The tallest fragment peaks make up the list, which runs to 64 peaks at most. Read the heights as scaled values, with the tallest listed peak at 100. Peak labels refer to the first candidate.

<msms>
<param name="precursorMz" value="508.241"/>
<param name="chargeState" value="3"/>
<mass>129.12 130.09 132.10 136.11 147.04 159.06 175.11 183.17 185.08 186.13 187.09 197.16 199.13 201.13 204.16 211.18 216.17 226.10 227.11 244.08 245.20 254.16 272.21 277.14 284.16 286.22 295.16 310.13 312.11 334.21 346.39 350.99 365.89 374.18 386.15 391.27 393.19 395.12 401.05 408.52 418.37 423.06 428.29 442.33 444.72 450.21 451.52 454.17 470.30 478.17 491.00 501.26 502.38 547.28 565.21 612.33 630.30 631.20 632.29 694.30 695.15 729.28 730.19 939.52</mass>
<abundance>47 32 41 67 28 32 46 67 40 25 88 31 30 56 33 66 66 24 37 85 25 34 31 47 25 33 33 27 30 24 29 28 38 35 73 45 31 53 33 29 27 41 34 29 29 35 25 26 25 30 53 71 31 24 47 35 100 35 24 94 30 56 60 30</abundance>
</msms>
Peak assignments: 175.11 -> y1, 450.21 -> y3, 565.21 -> y4, 694.30 -> y5, 454.17 -> y7²⁺, 244.08 -> b2, 365.89 -> b6²⁺, 547.28 -> y4-H2O, 444.72 -> y7-H2O²⁺, 226.10 -> b2-H2O, 216.17 -> a2, 159.06 -> immonium W, 695.15 -> y5 isotope
Possible identities:
- GWFEPLVEDM[Oxidation]QR (secure, 99%)
Modified residues: oxidation on M10 | Formula: C68H99N17O21S | Calculated mass: 1521.6922 Da | Cleavages seen: 7 of 11 | Protein: Apolipoprotein E (Apoe, P02650) | Protein positions: 273-284 | Protein's organism: Rattus norvegicus | Precursor neutral mass: 1521.701 Da | Residues the ladder does not order: G1-W2, F3-P5, M10-Q11

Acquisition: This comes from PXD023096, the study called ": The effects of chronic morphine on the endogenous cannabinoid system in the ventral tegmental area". The sample originates from Rattus norvegicus. Sample details: strain: Sprague Dawley; material: ventral tegmental area tissue; extract: RIPA lysate, SDS-PAGE in-gel trypsin digest. The instrument was Orbitrap Fusion Lumos. Fragments were measured at unit resolution, so match them within 0.5 m/z.